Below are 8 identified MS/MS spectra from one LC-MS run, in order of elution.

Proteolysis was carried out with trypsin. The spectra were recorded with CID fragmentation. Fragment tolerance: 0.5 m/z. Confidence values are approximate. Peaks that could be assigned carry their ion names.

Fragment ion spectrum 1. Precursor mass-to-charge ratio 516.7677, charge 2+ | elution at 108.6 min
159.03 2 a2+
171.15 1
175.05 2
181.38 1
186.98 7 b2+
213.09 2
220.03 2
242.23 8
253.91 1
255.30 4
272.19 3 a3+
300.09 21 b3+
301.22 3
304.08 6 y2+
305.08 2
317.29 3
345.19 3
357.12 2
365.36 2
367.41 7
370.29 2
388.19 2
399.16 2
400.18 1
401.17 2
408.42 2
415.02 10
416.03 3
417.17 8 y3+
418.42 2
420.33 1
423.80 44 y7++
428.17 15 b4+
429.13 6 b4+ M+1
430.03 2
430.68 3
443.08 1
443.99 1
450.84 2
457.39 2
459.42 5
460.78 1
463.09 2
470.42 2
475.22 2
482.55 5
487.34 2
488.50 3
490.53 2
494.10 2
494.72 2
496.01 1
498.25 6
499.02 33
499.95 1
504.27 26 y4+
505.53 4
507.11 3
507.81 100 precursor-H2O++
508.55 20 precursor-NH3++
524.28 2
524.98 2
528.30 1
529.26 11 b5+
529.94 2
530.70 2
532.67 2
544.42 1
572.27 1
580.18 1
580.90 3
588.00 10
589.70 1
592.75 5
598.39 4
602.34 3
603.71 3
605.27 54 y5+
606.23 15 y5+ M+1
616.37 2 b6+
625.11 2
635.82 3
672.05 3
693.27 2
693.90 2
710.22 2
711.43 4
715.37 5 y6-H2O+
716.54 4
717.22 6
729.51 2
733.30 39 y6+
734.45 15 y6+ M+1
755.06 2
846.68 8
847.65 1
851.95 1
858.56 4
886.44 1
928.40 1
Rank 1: DALQTSLER, very strong
Share of listed intensity explained: 61%
Bond coverage: 6 of 8

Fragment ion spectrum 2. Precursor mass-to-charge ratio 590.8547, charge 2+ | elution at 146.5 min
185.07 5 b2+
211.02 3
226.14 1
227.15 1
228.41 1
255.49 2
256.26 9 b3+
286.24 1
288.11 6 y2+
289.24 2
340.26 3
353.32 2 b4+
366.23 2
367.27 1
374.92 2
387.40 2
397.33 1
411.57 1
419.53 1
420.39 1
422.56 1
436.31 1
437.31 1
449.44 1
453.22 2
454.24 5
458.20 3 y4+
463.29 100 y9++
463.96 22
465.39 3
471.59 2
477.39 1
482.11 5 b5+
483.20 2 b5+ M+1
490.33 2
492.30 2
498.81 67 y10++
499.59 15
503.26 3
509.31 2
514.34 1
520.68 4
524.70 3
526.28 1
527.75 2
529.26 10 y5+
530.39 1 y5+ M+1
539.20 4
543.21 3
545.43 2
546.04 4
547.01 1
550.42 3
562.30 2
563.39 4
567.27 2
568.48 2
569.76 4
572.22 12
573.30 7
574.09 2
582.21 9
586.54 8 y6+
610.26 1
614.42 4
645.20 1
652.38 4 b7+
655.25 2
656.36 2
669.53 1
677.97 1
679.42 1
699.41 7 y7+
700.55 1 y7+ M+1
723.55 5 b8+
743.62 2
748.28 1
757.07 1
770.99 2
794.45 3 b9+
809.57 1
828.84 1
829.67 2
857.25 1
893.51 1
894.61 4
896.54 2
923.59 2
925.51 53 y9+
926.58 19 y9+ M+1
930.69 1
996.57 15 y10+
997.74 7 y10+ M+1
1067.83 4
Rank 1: IAAPELGAAVIR, very strong
Share of listed intensity explained: 62%
Bond coverage: 9 of 11

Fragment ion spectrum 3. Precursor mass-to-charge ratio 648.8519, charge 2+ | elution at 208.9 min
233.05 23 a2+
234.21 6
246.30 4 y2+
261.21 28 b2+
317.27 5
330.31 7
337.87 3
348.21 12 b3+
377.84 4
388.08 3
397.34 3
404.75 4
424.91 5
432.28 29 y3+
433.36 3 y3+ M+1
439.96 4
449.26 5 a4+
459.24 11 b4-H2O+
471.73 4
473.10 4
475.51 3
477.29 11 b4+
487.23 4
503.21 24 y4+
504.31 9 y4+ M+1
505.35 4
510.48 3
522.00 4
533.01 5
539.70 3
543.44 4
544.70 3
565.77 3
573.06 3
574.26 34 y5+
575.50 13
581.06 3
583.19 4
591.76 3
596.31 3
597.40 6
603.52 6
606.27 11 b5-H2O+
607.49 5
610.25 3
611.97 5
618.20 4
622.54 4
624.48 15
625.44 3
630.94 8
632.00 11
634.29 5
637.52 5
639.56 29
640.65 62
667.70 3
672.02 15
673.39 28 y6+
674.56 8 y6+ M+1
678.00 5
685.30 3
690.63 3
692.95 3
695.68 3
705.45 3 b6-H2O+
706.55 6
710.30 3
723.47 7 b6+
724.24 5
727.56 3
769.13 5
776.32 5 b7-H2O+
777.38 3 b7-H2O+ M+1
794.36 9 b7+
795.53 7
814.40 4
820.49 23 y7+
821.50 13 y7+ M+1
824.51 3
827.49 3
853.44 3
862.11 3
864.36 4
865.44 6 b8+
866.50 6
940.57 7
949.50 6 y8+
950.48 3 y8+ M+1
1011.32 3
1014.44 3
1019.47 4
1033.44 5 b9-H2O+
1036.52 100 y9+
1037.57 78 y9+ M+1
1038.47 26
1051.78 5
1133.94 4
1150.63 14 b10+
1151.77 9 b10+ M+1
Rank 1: FISEFVAAWVK, very strong
Share of listed intensity explained: 55%
Bond coverage: 9 of 10

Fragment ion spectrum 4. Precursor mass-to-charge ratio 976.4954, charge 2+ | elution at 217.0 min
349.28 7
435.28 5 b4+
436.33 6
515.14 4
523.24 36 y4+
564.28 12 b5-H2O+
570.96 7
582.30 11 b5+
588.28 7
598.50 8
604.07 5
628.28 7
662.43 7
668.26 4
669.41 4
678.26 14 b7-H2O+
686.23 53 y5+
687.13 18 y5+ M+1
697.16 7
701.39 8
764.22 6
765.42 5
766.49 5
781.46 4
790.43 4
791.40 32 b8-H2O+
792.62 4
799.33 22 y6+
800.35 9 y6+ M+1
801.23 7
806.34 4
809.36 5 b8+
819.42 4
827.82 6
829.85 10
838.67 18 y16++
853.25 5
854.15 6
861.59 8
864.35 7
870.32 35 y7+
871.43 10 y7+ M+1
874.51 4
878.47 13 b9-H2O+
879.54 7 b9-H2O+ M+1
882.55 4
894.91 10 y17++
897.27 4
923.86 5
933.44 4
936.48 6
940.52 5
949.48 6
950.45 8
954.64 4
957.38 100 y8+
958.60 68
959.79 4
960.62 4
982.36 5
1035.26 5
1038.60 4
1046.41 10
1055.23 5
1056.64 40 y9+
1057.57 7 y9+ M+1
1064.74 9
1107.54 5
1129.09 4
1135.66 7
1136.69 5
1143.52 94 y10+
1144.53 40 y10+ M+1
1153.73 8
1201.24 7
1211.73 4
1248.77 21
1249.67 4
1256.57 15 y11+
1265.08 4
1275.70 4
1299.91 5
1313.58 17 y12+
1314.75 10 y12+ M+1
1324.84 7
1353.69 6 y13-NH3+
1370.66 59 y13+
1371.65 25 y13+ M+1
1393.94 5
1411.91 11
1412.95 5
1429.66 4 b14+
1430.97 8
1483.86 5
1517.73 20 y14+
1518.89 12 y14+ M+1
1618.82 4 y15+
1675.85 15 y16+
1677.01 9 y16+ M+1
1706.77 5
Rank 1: YIGTFGGLSVSALYSFNR, very strong
Share of listed intensity explained: 63%
Bond coverage: 14 of 17

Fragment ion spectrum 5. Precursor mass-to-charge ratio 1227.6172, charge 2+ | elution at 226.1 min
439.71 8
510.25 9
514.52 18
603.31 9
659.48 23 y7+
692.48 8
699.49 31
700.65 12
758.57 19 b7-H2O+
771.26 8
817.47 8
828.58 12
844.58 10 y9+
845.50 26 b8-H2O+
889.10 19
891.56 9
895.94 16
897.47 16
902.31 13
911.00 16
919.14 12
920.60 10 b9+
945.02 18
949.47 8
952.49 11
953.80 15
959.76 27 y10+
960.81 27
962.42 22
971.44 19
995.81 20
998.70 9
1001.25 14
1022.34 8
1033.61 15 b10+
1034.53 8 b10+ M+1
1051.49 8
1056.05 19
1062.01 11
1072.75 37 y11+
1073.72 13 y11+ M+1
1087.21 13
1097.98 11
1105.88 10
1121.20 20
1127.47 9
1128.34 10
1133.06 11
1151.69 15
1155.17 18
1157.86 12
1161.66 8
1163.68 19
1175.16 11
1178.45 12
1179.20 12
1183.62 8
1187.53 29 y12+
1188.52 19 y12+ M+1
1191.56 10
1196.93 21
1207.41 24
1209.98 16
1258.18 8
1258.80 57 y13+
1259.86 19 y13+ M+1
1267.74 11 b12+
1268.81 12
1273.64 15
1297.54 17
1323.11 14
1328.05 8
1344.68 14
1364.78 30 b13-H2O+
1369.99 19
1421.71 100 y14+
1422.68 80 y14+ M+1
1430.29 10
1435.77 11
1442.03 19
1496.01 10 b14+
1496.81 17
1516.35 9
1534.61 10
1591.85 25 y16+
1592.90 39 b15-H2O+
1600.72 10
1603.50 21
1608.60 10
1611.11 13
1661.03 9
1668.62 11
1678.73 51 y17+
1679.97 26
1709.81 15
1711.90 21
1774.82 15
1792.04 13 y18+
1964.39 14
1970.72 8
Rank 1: IGYITDLSGLYADIDGQGGVEAVK, very strong
Share of listed intensity explained: 39%
Bond coverage: 11 of 23

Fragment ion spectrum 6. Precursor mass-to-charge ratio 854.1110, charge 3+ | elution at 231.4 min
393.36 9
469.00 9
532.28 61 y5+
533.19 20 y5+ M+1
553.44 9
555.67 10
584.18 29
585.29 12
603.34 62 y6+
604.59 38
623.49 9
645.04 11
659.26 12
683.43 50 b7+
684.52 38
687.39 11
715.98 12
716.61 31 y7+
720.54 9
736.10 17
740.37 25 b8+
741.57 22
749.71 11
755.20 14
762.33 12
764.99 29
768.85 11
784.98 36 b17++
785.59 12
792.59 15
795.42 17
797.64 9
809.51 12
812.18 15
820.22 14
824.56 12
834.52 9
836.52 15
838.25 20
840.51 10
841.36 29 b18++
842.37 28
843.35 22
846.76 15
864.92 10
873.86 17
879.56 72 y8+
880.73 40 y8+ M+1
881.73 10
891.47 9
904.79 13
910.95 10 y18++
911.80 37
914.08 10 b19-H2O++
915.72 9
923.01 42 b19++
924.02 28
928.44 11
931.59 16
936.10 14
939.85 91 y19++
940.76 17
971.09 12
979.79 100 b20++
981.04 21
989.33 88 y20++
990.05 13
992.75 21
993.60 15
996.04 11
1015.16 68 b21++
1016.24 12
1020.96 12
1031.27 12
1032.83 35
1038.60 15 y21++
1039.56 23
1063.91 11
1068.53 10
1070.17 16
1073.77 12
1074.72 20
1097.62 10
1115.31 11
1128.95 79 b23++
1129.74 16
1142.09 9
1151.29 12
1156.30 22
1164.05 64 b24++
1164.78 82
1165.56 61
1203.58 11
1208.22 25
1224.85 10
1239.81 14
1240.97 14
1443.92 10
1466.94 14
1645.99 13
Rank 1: GQEVAVVGGGNTAVEEALYLANIASK, very strong
Share of listed intensity explained: 43%
Bond coverage: 11 of 25

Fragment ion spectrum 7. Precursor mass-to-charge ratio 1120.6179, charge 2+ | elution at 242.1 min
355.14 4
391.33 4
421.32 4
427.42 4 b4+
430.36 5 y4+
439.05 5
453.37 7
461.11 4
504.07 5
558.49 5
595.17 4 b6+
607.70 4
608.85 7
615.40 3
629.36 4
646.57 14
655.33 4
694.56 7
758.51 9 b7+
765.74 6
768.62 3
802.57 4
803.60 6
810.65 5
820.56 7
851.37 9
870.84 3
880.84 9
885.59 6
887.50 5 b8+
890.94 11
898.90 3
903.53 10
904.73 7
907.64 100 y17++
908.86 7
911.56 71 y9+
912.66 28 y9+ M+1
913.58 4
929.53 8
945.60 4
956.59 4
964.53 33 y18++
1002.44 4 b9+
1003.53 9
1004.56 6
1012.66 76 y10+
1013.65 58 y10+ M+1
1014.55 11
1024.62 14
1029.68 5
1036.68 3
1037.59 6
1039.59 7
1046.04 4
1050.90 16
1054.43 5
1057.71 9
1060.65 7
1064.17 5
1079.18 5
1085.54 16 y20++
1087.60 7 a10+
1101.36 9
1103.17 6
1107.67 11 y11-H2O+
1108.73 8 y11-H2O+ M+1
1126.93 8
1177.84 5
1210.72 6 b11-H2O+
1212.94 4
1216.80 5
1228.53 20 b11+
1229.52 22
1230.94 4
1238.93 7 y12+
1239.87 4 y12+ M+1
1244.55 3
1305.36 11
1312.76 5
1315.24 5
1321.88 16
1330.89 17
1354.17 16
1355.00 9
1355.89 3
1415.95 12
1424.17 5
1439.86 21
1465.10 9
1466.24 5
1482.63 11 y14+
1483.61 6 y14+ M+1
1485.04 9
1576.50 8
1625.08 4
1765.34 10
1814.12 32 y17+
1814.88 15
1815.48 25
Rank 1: AEILPAYEDILTPEALALVAK, very strong
Share of listed intensity explained: 48%
Bond coverage: 10 of 20

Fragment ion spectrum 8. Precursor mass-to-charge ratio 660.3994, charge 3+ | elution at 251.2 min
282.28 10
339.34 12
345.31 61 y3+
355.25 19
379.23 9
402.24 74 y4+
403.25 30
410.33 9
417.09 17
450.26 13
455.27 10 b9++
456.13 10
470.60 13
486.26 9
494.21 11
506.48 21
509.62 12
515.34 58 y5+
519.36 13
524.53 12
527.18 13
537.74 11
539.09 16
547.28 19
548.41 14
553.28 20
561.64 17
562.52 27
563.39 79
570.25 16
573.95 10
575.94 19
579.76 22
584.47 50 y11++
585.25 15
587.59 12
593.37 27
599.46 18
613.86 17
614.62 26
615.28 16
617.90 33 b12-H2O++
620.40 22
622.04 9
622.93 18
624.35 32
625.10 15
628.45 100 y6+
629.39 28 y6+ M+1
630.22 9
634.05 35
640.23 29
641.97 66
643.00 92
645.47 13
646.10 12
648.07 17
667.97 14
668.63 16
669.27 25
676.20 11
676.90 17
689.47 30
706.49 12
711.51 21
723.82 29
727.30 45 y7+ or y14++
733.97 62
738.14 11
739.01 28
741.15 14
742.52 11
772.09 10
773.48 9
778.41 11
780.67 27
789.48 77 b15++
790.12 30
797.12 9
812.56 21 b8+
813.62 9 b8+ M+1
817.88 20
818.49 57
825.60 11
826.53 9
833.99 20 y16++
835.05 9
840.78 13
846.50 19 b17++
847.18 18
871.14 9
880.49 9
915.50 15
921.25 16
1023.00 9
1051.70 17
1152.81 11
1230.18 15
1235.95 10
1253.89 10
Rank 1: AQLLTLTAPELTVLIGGLR, very strong
Share of listed intensity explained: 27%
Bond coverage: 8 of 18